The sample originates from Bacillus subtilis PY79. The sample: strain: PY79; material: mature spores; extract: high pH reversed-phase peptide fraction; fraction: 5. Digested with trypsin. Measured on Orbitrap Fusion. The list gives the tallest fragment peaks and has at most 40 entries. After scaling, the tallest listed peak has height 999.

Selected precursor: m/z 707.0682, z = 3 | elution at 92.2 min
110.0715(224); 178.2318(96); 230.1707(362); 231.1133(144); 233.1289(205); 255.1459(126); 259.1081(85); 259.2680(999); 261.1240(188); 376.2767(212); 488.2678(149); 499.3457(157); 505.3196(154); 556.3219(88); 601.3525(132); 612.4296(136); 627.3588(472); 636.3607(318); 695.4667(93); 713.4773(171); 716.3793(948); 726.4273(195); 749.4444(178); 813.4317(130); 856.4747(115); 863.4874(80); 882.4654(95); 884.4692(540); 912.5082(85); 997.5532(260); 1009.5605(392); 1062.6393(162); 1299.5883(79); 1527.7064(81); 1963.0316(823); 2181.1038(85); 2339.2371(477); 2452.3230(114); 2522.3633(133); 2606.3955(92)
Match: [+229.1629]-SGNIDPALIPYIMEK[+229.1629] (prob. 0.99)
Modifications: a TMT 6/10/11-plex tag on the N-terminus and a TMT 6/10/11-plex tag on K15
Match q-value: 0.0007
Source protein: Acetate kinase (ackA, P37877)
Protein positions: 240-254
Protein's organism: Bacillus subtilis
Measured neutral mass: 2118.183 Da
Order taken from the database: S1-N3
Peak assignments: cleaved tag (230.1707), y1 (376.2767), b3 (488.2678), y2 (505.3196), b4 (601.3525), y3 (636.3607), b5 (716.3793), y4 (749.4444), b6 (813.4317), a7 (856.4747), b7 (884.4692), y5 (912.5082), b8 (997.5532), y6 (1009.5605)